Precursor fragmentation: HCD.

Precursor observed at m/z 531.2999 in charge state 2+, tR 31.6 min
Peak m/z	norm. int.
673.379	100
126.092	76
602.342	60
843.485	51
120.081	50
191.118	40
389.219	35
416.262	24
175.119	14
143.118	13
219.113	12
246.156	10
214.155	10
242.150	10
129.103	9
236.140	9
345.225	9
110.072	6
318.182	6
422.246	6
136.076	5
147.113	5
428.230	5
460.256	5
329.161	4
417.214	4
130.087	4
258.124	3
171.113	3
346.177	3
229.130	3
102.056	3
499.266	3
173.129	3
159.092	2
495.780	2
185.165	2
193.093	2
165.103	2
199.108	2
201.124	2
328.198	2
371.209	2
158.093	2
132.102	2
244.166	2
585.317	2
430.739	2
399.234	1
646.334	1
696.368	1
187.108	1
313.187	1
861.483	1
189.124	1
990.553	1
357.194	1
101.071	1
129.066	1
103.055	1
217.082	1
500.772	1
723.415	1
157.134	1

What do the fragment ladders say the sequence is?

Neutral mass 1060.585 Da (precursor m/z 531.2999, 2+).

In the y series, reading runs from the C-terminus and begins at water plus a proton (19.018):
y1 175.119: +156.101 = R
y2 246.156: +71.037 = A
y3 345.225: +99.069 = V
y4 416.262: +71.037 = A
y5 602.342: +186.080 = W
y6 673.379: +71.037 = A
y8 843.485: +170.106 = a gap consistent with A + V, or G + L/I
y9 990.553: +147.068 = F
Step from the final y ion to the whole peptide (MH+): 71.04 = A

b ions read from the N-terminal end; the starting point is a proton (1.007):
b2 219.113: +218.106 = a gap consistent with A + F
b3 318.182: +99.069 = V
b4 389.219: +71.037 = A
b5 460.256: +71.037 = A
b6 646.334: +186.078 = W

The peptide comes out as AFVAAWAVAR, calculated mass 1060.582 Da.

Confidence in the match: 99%
Fragment assignments: imm. F (120.08) | internal-VA-CO (143.12) | y1-NH3 (158.09) | imm. W (159.09) | internal-VA (171.11) | y1 (175.12) | a2 (191.12) | b2 (219.11) | y2-NH3 (229.13) | internal-VAA (242.15) | y2 (246.16) | internal-AW (258.12) | b3 (318.18) | y3-NH3 (328.20) | internal-AAW (329.16) | y3 (345.23) | internal-WAV (357.19) | b4-H2O (371.21) | b4 (389.22) | y4-NH3 (399.23) | y4 (416.26) | y8 2+ (422.25) | internal-VAAW (428.23) | b5 (460.26) | y9 2+ (495.78) | y5-NH3 (585.32) | y5 (602.34) | b6 (646.33) | y6 (673.38) | y8 (843.49) | y9 (990.55)